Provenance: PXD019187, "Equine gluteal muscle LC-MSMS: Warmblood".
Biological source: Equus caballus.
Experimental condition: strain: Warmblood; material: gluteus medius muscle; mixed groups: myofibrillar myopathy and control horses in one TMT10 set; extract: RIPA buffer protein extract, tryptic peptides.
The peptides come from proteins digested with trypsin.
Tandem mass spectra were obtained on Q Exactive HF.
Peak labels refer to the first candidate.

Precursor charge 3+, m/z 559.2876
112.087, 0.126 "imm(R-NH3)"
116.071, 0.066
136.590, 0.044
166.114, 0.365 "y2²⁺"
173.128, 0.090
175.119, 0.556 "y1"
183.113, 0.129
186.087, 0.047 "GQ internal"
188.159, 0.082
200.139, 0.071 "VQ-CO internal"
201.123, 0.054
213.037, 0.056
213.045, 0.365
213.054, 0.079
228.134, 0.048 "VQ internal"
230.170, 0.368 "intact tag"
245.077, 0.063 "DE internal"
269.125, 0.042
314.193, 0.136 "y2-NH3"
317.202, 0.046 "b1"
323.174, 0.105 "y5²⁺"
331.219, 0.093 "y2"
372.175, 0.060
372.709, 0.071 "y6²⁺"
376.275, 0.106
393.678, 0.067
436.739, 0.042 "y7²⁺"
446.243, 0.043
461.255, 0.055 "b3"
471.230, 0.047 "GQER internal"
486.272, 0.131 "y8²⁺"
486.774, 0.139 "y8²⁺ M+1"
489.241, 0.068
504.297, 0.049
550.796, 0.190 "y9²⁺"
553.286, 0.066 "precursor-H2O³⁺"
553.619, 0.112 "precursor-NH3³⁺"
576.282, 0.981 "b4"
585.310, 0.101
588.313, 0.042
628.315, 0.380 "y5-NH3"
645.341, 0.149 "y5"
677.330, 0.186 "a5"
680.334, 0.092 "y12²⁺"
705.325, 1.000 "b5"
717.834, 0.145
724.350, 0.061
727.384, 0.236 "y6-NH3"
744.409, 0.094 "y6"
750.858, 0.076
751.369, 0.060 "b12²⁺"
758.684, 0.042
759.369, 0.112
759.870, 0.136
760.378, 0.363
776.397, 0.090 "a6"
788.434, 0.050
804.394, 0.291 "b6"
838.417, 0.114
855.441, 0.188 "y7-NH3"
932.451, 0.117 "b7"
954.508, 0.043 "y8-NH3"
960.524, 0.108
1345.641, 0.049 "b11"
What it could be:
- (+229.16)-SGSDEVQVGQERR | almost certain, 99%
Mass error: -4.7 ppm | Explained intensity: 71% | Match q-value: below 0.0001 | From protein: Complement C3 (C3, A0A9L0RG95)